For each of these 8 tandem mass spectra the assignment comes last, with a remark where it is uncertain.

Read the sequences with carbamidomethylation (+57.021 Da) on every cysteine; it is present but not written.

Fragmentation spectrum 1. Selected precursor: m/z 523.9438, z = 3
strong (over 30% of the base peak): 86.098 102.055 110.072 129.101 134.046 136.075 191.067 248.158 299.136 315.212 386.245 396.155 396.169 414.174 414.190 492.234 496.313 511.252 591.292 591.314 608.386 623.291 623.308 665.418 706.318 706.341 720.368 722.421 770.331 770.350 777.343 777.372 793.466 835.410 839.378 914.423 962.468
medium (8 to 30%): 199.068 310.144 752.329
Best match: LRPGALGGAADVEDTK
Conf.: 99%
Not ruled out: none
Bond coverage: 8 of 15
Neutral mass: 1568.810 Da
Identified fragments: 86.098 L/I immonium | 102.055 E immonium | 129.101 y1-H2O+ | 248.158 y2+ | 492.234 y4+ | 591.292 y5+ | 608.386 b6+ | 665.418 b7+ | 706.318 y6+ | 720.368 y15-NH3++ | 722.421 b8+ | 777.372 y7+ | 793.466 b9+

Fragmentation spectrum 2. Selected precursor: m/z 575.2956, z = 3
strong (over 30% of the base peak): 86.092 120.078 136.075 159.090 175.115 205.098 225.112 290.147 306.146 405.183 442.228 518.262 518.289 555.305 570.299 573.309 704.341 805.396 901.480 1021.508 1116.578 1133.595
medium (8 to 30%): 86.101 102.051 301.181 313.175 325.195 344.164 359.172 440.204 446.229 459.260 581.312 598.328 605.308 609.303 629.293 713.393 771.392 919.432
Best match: GFTTAILTNTWLDDR
Conf.: 98%
Not ruled out: none
Bond coverage: 8 of 14
Neutral mass: 1722.865 Da
Identified fragments: 159.090 W immonium | 205.098 b2+ | 290.147 y2+ | 306.146 b3+ | 344.164 y5-NH3++ | 405.183 y3+ | 518.262 y4+ | 573.309 b6-H2O+ | 704.341 y5+ | 805.396 y6+ | 901.480 b9-H2O+ | 919.432 y7+

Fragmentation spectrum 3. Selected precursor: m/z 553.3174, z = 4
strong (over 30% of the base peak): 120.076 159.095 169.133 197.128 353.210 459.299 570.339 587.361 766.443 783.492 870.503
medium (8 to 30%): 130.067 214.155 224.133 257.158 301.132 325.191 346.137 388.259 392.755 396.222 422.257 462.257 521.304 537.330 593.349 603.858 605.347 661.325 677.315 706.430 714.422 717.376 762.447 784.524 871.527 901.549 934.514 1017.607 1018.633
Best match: QIPVVGSVLNWFSPVQALQK
Conf.: 90%
Not ruled out: none
Bond coverage: 7 of 19
Neutral mass: 2209.240 Da
Identified fragments: 159.095 W immonium | 214.155 a2+ | 325.191 internal-PVQ | 388.259 y3+ | 459.299 y4+ | 521.304 y19++++ | 537.330 b5+ | 570.339 y5-NH3+ | 587.361 y5+ | 762.447 b8-H2O+ | 766.443 y7-NH3+ | 783.492 y7+ | 870.503 y8+

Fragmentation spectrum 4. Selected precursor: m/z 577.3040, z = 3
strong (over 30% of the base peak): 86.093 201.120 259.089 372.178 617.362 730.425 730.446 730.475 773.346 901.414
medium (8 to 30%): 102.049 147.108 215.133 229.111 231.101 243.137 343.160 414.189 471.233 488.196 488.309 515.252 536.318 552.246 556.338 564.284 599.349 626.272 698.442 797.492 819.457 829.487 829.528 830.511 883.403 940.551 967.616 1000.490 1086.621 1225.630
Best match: DINATEEQVLEEIVK
Conf.: 99%
Not ruled out: none
Bond coverage: 8 of 14
Neutral mass: 1728.890 Da
Identified fragments: 201.120 a2+ | 343.160 b3+ | 372.178 internal-LEE | 488.309 y4+ | 515.252 b5+ | 599.349 y5-H2O+ | 617.362 y5+ | 626.272 b6-H2O+ | 730.425 y6+ | 773.346 b7+ | 829.487 y7+ | 883.403 b8-H2O+ | 940.551 y8-NH3+ | 1086.621 y9+

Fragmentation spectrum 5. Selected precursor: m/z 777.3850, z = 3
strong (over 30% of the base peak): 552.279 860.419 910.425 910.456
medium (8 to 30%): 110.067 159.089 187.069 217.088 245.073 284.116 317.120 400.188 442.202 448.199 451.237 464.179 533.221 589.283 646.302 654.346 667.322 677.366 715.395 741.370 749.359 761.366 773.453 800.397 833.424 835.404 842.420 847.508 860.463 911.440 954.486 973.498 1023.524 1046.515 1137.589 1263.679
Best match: TPVDGQYVWFNIGSVDTFER
Conf.: 90%
Not ruled out: none
Bond coverage: 8 of 19
Neutral mass: 2329.133 Da
Identified fragments: 400.188 internal-VDGQ | 448.199 internal-WFN | 451.237 y3+ | 464.179 internal-DGQY | 552.279 y4+ | 667.322 y5+ | 749.359 y6-NH3+ | 761.366 b7+ | 835.404 y7-H2O+ | 842.420 b8-H2O+ | 860.419 b8+ | 910.425 y8+ | 1023.524 y9+ | 1046.515 b9+

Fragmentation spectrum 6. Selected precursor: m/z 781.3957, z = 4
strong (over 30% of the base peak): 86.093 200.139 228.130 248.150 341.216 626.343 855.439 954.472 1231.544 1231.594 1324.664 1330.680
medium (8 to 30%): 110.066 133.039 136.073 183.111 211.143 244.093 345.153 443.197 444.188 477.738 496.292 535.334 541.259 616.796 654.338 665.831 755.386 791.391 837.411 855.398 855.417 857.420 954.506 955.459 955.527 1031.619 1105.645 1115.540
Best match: NIIQPPSCVLHYYNVPLCVTEETFTK
Conf.: 60%
Not ruled out: none
Neutral mass: 3121.554 Da
Identified fragments: 86.093 L/I immonium | 136.073 Y immonium | 200.139 a2+ | 228.130 b2+ | 341.216 b3+ | 444.188 internal-PSCV | 477.738 y8++ | 837.411 y7-H2O+ | 855.417 y7+ | 954.472 y8+ | 1324.664 y11+

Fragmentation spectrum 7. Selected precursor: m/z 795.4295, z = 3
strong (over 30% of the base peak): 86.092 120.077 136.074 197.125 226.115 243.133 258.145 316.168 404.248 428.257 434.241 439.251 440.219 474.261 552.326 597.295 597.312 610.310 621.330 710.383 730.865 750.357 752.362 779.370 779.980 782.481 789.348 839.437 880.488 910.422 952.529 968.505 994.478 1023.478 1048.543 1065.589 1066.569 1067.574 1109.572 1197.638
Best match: VTNLLQLPQYFDLEIYTTGR
Conf.: 90%
Not ruled out: none
Bond coverage: 7 of 19
Neutral mass: 2383.267 Da
Identified fragments: 136.074 Y immonium | 316.168 y3-NH3+ | 428.257 b4+ | 434.241 y4+ | 597.295 y5+ | 710.383 y6+ | 782.481 b7+ | 839.437 y7+ | 952.529 y8+

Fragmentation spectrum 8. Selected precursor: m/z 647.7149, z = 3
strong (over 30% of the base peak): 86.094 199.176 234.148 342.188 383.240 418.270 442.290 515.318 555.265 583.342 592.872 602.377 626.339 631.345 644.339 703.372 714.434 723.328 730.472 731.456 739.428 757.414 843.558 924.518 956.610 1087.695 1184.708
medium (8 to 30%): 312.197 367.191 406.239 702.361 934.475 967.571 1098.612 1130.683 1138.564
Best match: SSSPTIALPMLLQALALSK
Conf.: 90%
Not ruled out: none
Bond coverage: 5 of 18
Neutral mass: 1940.123 Da
Identified fragments: 86.094 L/I immonium | 234.148 y2+ | 342.188 internal-LPM | 418.270 y4+ | 602.377 y6+ | 757.414 b8+ | 956.610 y9+ | 1184.708 y11+

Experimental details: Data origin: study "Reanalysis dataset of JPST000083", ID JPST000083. This sample is of Homo sapiens origin. The protein sample was treated with trypsin for digestion. Instrument | TripleTOF 5600.